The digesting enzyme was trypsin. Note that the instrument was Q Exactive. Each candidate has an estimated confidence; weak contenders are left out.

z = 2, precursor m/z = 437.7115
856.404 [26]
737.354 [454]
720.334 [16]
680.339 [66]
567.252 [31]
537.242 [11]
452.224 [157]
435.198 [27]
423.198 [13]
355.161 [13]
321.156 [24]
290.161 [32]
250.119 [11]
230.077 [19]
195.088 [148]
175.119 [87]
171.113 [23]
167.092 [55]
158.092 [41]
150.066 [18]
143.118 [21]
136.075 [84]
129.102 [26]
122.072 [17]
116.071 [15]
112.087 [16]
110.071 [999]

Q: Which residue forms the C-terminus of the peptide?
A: The residue is arginine (R).

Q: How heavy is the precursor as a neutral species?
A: 873.408 Da, where the mass equals 2 times (m/z − 1.00728).

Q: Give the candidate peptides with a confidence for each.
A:
1. HGLDNYR, probability 0.99

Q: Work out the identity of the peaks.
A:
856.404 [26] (?)
737.354 [454] (y(6))
720.334 [16] (y(6)-NH3)
680.339 [66] (y(5))
567.252 [31] (y(4))
537.242 [11] (b(5))
452.224 [157] (y(3))
435.198 [27] (y(3)-NH3)
423.198 [13] (b(4))
355.161 [13] (?)
321.156 [24] (y(2)-NH3)
290.161 [32] (b(3)-H2O)
250.119 [11] (?)
230.077 [19] (int. DN)
195.088 [148] (b(2))
175.119 [87] (y(1))
171.113 [23] (int. GL)
167.092 [55] (a(2))
158.092 [41] (y(1)-NH3)
150.066 [18] (?)
143.118 [21] (int. GL-CO)
136.075 [84] (immonium Y)
129.102 [26] (?)
122.072 [17] (?)
116.071 [15] (?)
112.087 [16] (immonium R-NH3)
110.071 [999] (immonium H)

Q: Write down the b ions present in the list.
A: b2, b4 and b5.

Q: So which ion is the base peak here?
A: The peak at m/z 110.071 is immonium H: the immonium ion of histidine.